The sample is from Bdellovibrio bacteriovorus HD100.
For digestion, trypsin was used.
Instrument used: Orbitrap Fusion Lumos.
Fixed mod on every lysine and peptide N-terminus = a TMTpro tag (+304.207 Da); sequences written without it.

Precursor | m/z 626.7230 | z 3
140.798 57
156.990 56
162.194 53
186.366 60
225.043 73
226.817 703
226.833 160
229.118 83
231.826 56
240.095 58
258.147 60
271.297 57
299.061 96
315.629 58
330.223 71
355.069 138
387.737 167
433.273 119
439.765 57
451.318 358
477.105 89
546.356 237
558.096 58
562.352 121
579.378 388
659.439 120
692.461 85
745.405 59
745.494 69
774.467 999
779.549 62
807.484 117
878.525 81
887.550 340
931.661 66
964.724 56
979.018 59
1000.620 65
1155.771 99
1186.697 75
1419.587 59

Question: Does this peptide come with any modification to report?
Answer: Negative.

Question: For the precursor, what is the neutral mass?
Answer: The value is 1877.147 Da, the product of (m/z − 1.00728) and 3.

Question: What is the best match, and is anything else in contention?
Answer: QILDLLADIQK (confidence 0.99)

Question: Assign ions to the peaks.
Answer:
b4 774.467
y2 579.378
y1 451.318
b5 887.550
b2 546.356
y2-NH3 562.352
b3 659.439
b1 433.273
y4 807.484
y3 692.461
LD internal 229.118
y5 878.525
b8 1186.697
y5++ 439.765